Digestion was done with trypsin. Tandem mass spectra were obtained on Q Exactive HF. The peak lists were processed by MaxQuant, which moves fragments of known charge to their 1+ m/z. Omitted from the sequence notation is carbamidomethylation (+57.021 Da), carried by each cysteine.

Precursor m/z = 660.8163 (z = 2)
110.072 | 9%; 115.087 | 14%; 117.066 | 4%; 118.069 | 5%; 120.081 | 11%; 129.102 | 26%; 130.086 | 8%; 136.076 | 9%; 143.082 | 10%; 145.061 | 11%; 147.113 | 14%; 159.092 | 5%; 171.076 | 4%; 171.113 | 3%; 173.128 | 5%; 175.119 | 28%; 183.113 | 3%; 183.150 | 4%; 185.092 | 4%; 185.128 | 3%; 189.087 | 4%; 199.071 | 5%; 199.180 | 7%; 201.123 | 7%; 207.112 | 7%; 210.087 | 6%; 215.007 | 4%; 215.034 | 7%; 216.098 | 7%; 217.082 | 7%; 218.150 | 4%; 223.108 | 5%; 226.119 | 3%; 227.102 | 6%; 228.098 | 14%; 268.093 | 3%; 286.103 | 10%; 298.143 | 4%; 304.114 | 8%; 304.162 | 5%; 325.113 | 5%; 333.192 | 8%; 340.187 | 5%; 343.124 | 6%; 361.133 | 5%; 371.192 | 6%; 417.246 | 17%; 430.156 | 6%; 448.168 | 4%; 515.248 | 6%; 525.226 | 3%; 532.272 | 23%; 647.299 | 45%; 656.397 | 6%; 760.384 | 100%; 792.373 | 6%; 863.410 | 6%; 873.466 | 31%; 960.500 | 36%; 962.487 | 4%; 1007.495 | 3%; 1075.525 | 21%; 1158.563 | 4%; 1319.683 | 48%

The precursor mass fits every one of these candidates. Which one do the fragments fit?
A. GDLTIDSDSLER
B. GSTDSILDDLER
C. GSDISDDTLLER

Select B (GSTDSILDDLER). In terms of matched b and y ions, the counts are 3 for A, 12 for B and 4 for C.

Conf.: secure, 99%
Assigned peaks:
175.119,y1
304.162,y2
417.246,y3
532.272,y4
647.299,y5
760.384,y6
873.466,y7
960.500,y8
1075.525,y9
145.061,b2
361.133,b4
448.168,b5
515.248,y4-NH3
1158.563,y10-H2O
228.098,b3-H2O
343.124,b4-H2O
430.156,b5-H2O
117.066,a2
171.076,internal ST-H2O
173.128,internal SI-CO
183.113,internal SI-H2O
189.087,internal ST
199.071,internal TD-H2O
201.123,internal SI
217.082,internal TD
286.103,internal STD-H2O
304.114,internal STD